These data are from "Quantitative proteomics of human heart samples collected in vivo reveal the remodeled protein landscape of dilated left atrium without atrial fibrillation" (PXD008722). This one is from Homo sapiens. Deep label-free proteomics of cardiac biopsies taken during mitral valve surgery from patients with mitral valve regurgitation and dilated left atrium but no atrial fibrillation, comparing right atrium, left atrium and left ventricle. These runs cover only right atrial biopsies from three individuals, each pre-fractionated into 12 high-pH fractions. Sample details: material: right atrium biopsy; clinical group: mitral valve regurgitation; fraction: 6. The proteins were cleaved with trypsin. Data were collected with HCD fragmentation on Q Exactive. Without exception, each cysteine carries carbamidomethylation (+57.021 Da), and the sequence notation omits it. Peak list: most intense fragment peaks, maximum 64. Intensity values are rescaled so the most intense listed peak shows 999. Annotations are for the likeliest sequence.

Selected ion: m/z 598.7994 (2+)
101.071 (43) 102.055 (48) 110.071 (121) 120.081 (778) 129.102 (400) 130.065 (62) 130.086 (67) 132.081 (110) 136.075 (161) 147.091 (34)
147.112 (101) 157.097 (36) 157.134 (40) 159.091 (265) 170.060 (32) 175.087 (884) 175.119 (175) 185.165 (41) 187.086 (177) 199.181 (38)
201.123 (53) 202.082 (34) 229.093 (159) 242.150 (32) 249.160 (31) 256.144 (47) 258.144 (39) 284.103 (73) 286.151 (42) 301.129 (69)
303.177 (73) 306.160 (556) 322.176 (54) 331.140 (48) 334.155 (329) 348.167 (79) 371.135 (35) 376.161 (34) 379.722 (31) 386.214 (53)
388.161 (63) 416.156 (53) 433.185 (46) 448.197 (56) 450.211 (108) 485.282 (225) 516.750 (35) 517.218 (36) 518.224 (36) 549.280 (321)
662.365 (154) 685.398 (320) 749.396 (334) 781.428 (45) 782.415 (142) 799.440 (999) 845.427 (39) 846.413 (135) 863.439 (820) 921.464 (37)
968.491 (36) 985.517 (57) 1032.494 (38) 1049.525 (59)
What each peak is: 175.119 (y1+), 303.177 (y2+), 450.211 (y3+), 549.280 (y4+), 662.365 (y5+), 749.396 (y6+), 863.439 (y7+), 1049.525 (y8+), 334.155 (b2+), 448.197 (b3+), 286.151 (y2-NH3+), 386.214 (y3-CH4SO+), 433.185 (y3-NH3+), 485.282 (y4-CH4SO+), 685.398 (y6-CH4SO+), 799.440 (y7-CH4SO+), 845.427 (y7-H2O+), 846.413 (y7-NH3+), 985.517 (y8-CH4SO+), 1032.494 (y8-NH3+), 516.750 (y8-NH3++), 517.218 (b4-H2O+), 306.160 (a2+), 201.123 (int(SI)), 202.082 (int(NS)), 301.129 (int(WN)), 388.161 (int(WNS)), 101.071 (Imm-Q), 120.081 (Imm-F), 159.091 (Imm-W)
Potential peptides: {"FWNSIVM(ox)QR": 0.99}
Formula: C54H81N15O14S
Theoretical neutral mass: 1195.5808 Da
Matched intensity: 65%
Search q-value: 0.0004
Precursor neutral mass: 1195.584 Da
Residues whose order the peaks leave open: none